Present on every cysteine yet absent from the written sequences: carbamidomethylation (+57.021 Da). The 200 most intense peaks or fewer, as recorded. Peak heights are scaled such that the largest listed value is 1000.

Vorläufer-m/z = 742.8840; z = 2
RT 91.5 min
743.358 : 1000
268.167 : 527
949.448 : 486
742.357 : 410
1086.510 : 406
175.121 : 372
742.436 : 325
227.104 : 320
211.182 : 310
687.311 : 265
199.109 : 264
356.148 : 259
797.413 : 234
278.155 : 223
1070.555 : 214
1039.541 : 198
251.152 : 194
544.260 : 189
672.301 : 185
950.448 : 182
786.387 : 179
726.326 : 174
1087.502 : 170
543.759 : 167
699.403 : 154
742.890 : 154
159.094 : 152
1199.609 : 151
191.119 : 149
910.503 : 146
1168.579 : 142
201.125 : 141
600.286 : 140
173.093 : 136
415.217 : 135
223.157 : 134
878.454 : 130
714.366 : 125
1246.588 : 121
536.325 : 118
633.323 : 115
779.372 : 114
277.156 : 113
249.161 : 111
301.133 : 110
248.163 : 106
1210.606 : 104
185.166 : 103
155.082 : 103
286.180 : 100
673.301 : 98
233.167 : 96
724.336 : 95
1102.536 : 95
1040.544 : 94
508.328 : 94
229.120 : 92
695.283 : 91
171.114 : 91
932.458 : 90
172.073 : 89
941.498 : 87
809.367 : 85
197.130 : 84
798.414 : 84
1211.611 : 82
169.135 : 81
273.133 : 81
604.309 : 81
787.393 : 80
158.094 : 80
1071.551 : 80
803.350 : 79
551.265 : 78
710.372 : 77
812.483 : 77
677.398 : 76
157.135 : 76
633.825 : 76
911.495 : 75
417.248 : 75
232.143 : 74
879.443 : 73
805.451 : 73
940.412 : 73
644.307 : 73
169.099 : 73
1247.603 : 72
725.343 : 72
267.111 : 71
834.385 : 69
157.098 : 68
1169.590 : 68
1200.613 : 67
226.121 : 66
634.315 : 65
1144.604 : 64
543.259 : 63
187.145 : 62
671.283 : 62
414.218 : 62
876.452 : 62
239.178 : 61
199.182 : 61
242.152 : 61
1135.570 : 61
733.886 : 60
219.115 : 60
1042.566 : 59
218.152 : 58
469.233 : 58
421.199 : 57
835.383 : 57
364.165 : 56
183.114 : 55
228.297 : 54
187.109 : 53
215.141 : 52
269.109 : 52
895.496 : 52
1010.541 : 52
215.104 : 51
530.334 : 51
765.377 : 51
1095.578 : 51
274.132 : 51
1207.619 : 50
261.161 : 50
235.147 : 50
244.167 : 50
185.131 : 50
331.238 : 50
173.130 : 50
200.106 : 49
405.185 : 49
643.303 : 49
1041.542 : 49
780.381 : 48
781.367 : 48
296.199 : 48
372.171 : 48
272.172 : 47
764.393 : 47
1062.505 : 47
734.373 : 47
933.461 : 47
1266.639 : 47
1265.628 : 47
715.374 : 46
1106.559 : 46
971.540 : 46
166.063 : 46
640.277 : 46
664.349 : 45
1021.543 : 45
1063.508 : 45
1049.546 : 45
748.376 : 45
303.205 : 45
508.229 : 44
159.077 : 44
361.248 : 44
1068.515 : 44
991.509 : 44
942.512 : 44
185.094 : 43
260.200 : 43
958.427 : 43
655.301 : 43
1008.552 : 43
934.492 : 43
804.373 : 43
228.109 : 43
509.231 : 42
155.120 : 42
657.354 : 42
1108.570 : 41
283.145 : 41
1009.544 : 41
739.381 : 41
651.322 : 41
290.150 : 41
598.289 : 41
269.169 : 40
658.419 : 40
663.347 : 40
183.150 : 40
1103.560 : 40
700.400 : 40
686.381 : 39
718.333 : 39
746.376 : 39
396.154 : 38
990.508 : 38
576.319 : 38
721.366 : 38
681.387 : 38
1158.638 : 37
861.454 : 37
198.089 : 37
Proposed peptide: ATLLHYLEEHMK
Match probability: 99%
Runners-up: none close
Bond coverage: 9 of 11
Measured neutral mass: 1483.753 Da
Order not shown by the fragments: A1-T2, M11-K12
Labelled peaks: 155.082 b2-H2O | 173.093 b2 | 268.167 b3-H2O | 269.169 b3-H2O M+1 | 278.155 y2 | 286.180 b3 | 396.154 internal EEH | 414.218 internal LHY | 415.217 y3 | 508.328 a5 | 536.325 b5 | 543.259 internal HYLE | 543.759 y8 2+ | 544.260 y4 | 604.309 b10 2+ | 655.301 y5-H2O | 681.387 b6-H2O | 733.886 p-H2O 2+ | 734.373 p-NH3 2+ | 742.890 p 2+ | 786.387 y6 | 787.393 y6 M+1 | 812.483 b7 | 941.498 b8 | 949.448 y7 | 950.448 y7 M+1 | 1042.566 a9 | 1068.515 y8-H2O | 1070.555 b9 | 1071.551 b9 M+1 | 1086.510 y8 | 1199.609 y9 | 1200.613 y9 M+1 | 1207.619 b10

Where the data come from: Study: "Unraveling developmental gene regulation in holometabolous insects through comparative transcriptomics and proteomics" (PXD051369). Taxonomy: Bombyx mori. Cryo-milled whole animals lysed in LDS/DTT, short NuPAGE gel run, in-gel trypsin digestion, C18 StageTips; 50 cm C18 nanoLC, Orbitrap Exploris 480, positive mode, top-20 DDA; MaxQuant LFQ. Sample details: material: whole animal; time: egg, freshly laid (white); stage: egg. The protease used was trypsin. Fragmentation by HCD; spectra measured on Orbitrap Exploris 480.